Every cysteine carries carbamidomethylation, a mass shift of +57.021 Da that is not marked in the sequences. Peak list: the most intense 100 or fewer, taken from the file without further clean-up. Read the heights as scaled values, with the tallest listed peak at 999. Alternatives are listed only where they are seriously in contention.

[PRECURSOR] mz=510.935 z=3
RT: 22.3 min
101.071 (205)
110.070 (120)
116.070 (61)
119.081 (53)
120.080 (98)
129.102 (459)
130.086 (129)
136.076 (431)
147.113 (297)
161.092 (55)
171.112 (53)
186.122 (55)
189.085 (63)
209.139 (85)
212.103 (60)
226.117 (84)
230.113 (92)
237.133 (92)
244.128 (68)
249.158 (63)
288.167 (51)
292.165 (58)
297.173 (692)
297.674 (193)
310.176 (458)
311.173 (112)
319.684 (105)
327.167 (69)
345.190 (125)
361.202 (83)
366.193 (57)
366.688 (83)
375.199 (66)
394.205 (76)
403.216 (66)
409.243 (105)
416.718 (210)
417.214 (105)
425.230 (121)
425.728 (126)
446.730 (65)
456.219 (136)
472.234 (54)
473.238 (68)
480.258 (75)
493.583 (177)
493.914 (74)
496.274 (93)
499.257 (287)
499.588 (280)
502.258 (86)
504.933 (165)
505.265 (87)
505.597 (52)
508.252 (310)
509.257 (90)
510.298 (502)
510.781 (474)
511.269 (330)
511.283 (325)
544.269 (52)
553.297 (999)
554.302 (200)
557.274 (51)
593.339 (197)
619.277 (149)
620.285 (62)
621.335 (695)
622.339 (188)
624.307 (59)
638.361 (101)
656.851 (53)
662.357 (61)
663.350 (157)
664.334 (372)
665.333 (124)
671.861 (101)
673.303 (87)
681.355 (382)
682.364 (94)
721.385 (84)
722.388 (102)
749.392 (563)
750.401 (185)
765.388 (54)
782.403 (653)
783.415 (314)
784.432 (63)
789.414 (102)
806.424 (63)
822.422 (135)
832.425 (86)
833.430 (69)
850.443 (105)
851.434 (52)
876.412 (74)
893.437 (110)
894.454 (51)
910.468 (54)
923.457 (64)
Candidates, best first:
1. STRYLQTQGSVYK, 99%
PTMs: none | Molecular formula: C67H107N19O22 | Calculated monoisotopic mass: 1529.7838 Da | Intensity explained: 60% | Precursor neutral mass: 1529.783 Da
Peak assignments: 101.071 Imm-Q; 129.102 y1-H2O+; 130.086 y1-NH3+; 136.076 Imm-Y; 147.113 y1+; 161.092 a2+; 189.085 b2+; 212.103 QT-H2O internal; 226.117 GSV-H2O internal; 230.113 QT internal; 244.128 GSV internal; 292.165 y2-H2O+; 310.176 y2+; 311.173 b5++; 345.190 b3+; 366.193 b6-H2O++; 366.688 b6-NH3++; 375.199 b6++; 409.243 y3+; 416.718 b7-H2O++; 417.214 b7-NH3++; 425.728 b7++; 446.730 y8-H2O++; 480.258 a4+; 496.274 y4+; 504.933 prec-H2O+++; 505.265 prec-H2O+++ M+1; 505.597 prec-H2O+++ M+2; 508.252 b4+; 509.257 b4+ M+1; 553.297 y5+; 554.302 y5+ M+1; 593.339 a5+; 621.335 b5+; 622.339 b5+ M+1; 663.350 y6-H2O+; 664.334 y6-NH3+; 665.333 y6-NH3+ M+1; 671.861 y11++; 681.355 y6+; 682.364 y6+ M+1; 722.388 y12++; 749.392 b6+; 750.401 b6+ M+1; 765.388 y7-NH3+; 782.403 y7+; 832.425 b7-H2O+; 833.430 b7-H2O+ M+1; 850.443 b7+; 893.437 y8-NH3+; 910.468 y8+

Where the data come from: Experimental condition: run type: standard. The method of fragmentation was HCD. Sample: chemically synthesised peptides.